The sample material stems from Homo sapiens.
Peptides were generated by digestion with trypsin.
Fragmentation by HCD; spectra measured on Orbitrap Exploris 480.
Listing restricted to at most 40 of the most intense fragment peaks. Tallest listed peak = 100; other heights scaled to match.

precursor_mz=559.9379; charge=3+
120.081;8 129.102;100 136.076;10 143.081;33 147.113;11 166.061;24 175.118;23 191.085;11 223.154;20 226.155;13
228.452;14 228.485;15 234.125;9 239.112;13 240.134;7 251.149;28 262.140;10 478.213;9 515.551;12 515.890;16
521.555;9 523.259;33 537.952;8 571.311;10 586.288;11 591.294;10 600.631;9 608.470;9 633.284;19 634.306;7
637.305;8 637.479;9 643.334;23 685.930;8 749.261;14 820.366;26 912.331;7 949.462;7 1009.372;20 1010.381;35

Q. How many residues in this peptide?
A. The peptide is 14 residues long.

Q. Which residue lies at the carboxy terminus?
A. K, lysine.

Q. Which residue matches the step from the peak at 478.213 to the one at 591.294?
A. gap=113.081; residue=leucine or isoleucine (L/I); residue mass=113.084

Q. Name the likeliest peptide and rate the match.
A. M(ox)KELDPKNDISEDK (prob. 99%)

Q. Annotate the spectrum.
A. [(129.102, "y1-H2O"), (147.113, "y1"), (262.140, "y2"), (478.213, "y4"), (523.259, "y9^2"), (591.294, "y5"), (633.284, "b5"), (637.305, "y11^2"), (820.366, "y7")]

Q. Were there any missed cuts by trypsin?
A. 2 found, after K2 and K7.

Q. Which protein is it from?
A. Endothelial zinc finger protein induced by tumor necrosis factor alpha (ZNF71, Q9NQZ8), residues 1 to 14.

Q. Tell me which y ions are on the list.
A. y1, y2, y4, y5, y7, y9 and y11.

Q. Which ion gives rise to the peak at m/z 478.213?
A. The peak at m/z 478.213 is y4: the last 4 residues (SEDK), charge 1+.